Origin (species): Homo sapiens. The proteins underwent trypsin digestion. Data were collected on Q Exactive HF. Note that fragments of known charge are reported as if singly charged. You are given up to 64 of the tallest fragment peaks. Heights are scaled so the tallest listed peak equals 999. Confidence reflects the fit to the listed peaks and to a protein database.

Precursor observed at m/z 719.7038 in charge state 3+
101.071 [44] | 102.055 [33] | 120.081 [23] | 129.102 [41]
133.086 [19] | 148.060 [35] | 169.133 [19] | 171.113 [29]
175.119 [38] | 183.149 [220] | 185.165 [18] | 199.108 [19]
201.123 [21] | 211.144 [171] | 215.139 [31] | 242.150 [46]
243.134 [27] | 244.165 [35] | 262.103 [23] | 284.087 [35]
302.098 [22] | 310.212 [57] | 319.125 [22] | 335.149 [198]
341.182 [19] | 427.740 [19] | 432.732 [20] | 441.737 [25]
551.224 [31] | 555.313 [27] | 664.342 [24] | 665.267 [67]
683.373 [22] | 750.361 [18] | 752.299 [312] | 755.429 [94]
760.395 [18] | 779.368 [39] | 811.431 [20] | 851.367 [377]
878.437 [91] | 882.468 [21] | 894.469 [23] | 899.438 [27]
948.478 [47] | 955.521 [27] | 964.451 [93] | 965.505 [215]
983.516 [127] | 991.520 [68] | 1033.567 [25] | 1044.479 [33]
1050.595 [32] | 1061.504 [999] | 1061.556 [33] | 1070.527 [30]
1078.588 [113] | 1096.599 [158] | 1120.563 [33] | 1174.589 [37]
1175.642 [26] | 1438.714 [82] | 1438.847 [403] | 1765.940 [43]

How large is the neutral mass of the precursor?
Multiplying (m/z − 1.00728) by 3 gives a neutral mass of 2156.090 Da.

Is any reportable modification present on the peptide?
Yes. The peptide carries the following: carbamidomethylation on C18.

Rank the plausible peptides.
TPDKLQQATLPIVSNTDC(cam)R
P(correct): 0.99

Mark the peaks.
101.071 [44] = imm Q | 102.055 [33] = ? | 120.081 [23] = ? | 129.102 [41] = ?
133.086 [19] = ? | 148.060 [35] = ? | 169.133 [19] = ? | 171.113 [29] = a2
175.119 [38] = y1 | 183.149 [220] = int(LP-CO) | 185.165 [18] = ? | 199.108 [19] = b2
201.123 [21] = ? | 211.144 [171] = int(LP) | 215.139 [31] = int(TL) | 242.150 [46] = int(LQ)
243.134 [27] = ? | 244.165 [35] = ? | 262.103 [23] = ? | 284.087 [35] = ?
302.098 [22] = ? | 310.212 [57] = int(PIV) | 319.125 [22] = ? | 335.149 [198] = y2
341.182 [19] = int(PDK) | 427.740 [19] = ? | 432.732 [20] = b8-H2O^2 | 441.737 [25] = b8^2
551.224 [31] = y4 | 555.313 [27] = b5 | 664.342 [24] = ? | 665.267 [67] = y5
683.373 [22] = b6 | 750.361 [18] = ? | 752.299 [312] = y6 | 755.429 [94] = ?
760.395 [18] = ? | 779.368 [39] = ? | 811.431 [20] = b7 | 851.367 [377] = y7
878.437 [91] = ? | 882.468 [21] = b8 | 894.469 [23] = ? | 899.438 [27] = ?
948.478 [47] = ? | 955.521 [27] = a9 | 964.451 [93] = y8 | 965.505 [215] = b9-H2O
983.516 [127] = b9 | 991.520 [68] = ? | 1033.567 [25] = ? | 1044.479 [33] = y9-NH3
1050.595 [32] = ? | 1061.504 [999] = y9 | 1061.556 [33] = ? | 1070.527 [30] = ?
1078.588 [113] = b10-H2O | 1096.599 [158] = b10 | 1120.563 [33] = ? | 1174.589 [37] = y10
1175.642 [26] = b11-H2O | 1438.714 [82] = ? | 1438.847 [403] = ? | 1765.940 [43] = ?

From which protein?
Chymotrypsinogen B (P00767, Bos taurus), residues 151 to 169.

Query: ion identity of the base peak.
Ion y9 is the peak at m/z 1061.504: the last 9 residues (PIVSNTDCR), charge 1+.

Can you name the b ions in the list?
b2, b5, b6, b7, b8, b9 and b10.

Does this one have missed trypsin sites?
Total missed: 1 (after K4).